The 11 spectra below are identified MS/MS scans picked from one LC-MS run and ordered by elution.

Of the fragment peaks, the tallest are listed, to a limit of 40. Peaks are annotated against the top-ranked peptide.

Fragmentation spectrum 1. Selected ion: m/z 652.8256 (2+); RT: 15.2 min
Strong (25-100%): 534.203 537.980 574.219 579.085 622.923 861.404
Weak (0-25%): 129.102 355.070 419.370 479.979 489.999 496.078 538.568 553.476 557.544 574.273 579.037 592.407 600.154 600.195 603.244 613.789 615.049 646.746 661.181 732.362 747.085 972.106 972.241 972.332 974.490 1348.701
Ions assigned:
732.362	y6
861.404	y7 +E
974.490	y8 +I
Putative IDs: {"DSKIENNESLR": "very likely"}
PTMs: none
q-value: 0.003

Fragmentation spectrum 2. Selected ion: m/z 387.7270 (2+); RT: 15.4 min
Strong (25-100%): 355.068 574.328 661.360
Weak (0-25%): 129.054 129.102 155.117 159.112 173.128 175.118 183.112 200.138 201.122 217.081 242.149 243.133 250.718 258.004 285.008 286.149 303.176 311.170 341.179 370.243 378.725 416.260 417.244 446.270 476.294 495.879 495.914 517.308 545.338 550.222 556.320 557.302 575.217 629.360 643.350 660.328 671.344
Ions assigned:
175.118	y1 +R
303.176	y2 +Q
416.260	y3 +L
517.308	y4 +T
574.328	y5 +G
661.360	y6 +S
201.122	b2 +LS
286.149	y2-NH3
556.320	y5-H2O
557.302	y5-NH3
643.350	y6-H2O
183.112	b2-H2O
341.179	b4-H2O
173.128	a2
242.149	internal LQ
Putative IDs: {"LSGTLQR": "near certain"}
PTMs: none
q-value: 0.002

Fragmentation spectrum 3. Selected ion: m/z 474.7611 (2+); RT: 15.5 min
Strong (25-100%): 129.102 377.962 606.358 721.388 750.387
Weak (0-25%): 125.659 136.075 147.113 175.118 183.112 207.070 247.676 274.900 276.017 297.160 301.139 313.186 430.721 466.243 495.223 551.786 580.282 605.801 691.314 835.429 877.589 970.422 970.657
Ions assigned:
147.113	y1 +K
606.358	y5
721.388	y6 +D
835.429	y7 +N
129.102	y1-H2O
466.243	parent-NH3^2
313.186	internal PSK
Putative IDs: {"LNDPSKFK": "very likely"}
PTMs: none
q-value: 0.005
Source protein: T-complex protein 1 subunit eta (SS50377_11183, V6LVA0)

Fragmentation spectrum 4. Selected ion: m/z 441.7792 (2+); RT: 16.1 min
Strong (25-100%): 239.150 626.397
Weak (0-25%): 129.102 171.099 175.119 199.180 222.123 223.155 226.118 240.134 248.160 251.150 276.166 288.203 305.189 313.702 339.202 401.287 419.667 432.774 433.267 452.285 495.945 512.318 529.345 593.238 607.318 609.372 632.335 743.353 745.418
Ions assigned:
175.119	y1 +R
288.203	y2 +I
401.287	y3 +L
529.345	y4 +Q
626.397	y5 +P
313.702	y5^2
512.318	y4-NH3
609.372	y5-NH3
305.189	y5-NH3^2
239.150	b2-H2O
240.134	b2-NH3
432.774	parent-H2O^2
433.267	parent-NH3^2
226.118	internal PQ
339.202	internal PQL
452.285	internal PQLI
Putative IDs: {"QKPQLIR": "very likely"}
PTMs: none
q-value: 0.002
Source protein: Uncharacterized protein (SS50377_10976, V6LX95)

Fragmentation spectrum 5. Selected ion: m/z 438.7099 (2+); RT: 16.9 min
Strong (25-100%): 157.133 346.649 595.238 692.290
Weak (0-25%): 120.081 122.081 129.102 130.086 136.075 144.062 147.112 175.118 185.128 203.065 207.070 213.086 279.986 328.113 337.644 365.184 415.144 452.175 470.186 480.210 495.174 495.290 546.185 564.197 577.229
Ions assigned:
147.112	y1 +K
365.184	y3 +SM
480.210	y4 +D
595.238	y5 +D
692.290	y6 +P
346.649	y6^2
185.128	b2 +AI
129.102	y1-H2O
130.086	y1-NH3
577.229	y5-H2O
337.644	y6-H2O^2
157.133	a2
203.065	internal DS
213.086	internal PD
328.113	internal PDD
415.144	internal PDDS
546.185	internal PDDSM
Putative IDs: {"AIPDDSMK": "very likely"}
PTMs: none
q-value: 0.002
Source protein: Dynamin (SS50377_14011, V6LP58)

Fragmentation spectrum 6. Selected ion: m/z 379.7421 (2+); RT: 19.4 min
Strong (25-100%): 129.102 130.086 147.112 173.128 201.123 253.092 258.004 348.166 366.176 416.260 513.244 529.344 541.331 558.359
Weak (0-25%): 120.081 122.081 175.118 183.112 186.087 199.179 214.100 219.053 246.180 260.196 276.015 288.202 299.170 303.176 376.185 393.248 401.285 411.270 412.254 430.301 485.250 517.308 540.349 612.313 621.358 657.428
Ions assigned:
147.112	y1 +K
260.196	y2 +I
430.301	y4 +GI
558.359	y5 +Q
657.428	y6 +V
201.123	b2 +TV
129.102	y1-H2O
130.086	y1-NH3
541.331	y5-NH3
183.112	b2-H2O
173.128	a2
299.170	internal QGI
412.254	internal QGII
Putative IDs: {"TVQGIIK": "very likely"}
PTMs: none
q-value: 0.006
Source protein: DNA replication licensing factor MCM3 (SS50377_13305, V6M0N2)

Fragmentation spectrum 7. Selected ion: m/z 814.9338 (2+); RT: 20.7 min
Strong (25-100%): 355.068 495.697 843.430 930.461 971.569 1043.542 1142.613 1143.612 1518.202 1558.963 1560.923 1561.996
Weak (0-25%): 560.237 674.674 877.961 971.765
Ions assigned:
843.430	y7
930.461	y8 +S
1043.542	y9 +L
1142.613	y10 +V
1143.612	y10 M+1
Putative IDs: {"SASQLVLSPSQQQQK": "very likely"}
PTMs: none
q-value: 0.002
Source protein: Uncharacterized protein (SS50377_15187, V6LJW4)

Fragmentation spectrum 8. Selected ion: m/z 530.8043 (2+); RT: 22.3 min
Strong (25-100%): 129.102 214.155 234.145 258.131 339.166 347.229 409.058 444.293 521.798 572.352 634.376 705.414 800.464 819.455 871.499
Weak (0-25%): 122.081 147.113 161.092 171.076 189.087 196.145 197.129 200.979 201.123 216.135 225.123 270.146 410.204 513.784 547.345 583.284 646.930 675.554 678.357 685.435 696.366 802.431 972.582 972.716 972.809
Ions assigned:
147.113	y1 +K
234.145	y2 +S
347.229	y3 +I
547.345	y5 +SI
634.376	y6 +S
705.414	y7 +A
819.455	y8 +N
129.102	y1-H2O
216.135	y2-H2O
802.431	y8-NH3
225.123	b2-NH3
339.166	b3-NH3
410.204	b4-NH3
583.284	b6-H2O
696.366	b7-H2O
214.155	a2
521.798	parent-H2O^2
201.123	internal SI
Putative IDs: {"QLNASSIISK": "near certain"}
PTMs: none
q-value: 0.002
Source protein: Uncharacterized protein (SS50377_15104, V6LW95)

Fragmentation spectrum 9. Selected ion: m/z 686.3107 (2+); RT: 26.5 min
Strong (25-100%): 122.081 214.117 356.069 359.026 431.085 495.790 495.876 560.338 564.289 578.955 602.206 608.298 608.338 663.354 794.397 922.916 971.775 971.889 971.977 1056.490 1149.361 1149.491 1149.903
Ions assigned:
564.289	y4
663.354	y5 +V
794.397	y6 +M
1056.490	y8 +FD
Putative IDs: {"NNSFDMVNFQR": "very likely"}
PTMs: none
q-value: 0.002
Source protein: NHL repeat-containing protein (SS50377_10202, V6M7L4)

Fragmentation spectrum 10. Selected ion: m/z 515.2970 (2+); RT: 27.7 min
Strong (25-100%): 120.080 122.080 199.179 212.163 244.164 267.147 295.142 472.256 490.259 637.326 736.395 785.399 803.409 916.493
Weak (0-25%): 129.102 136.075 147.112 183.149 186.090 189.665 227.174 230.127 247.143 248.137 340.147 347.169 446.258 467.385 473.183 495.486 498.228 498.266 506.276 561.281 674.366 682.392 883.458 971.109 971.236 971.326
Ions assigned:
147.112	y1 +K
446.258	y4 +DLA
561.281	y5 +D
674.366	y6 +L
803.409	y7 +E
916.493	y8 +I
227.174	b2 +II
129.102	y1-H2O
785.399	y7-H2O
199.179	a2
473.183	internal ELDD
Putative IDs: {"IIELDDLAK": "very likely"}
PTMs: none
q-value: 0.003
Source protein: Haloacid dehalogenase-like hydrolase family protein (SS50377_14230, V6LN65)

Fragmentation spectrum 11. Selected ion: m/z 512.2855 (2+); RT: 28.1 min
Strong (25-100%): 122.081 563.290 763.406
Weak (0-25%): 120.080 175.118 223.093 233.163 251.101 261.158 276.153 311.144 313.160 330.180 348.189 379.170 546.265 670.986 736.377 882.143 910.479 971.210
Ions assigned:
175.118	y1 +R
563.290	y4 +PQY
763.406	y6 +SL
910.479	y7 +F
261.158	b2 +LF
348.189	b3 +S
546.265	y4-NH3
330.180	b3-H2O
233.163	a2
120.080	immonium F
Putative IDs: {"LFSLPQYR": "very likely"}
PTMs: none
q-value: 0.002
Source protein: Uncharacterized protein (SS50377_12945, V6LRV5)

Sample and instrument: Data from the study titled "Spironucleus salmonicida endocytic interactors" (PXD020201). The sample is from Spironucleus salmonicida. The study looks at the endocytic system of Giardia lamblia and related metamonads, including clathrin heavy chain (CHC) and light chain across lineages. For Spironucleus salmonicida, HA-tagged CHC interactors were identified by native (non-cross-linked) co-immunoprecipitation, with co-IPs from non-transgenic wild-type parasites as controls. Recorded for this sample: extract: native anti-HA co-immunoprecipitation eluate. The proteins had been digested by trypsin. Which instrument? Orbitrap Fusion Lumos.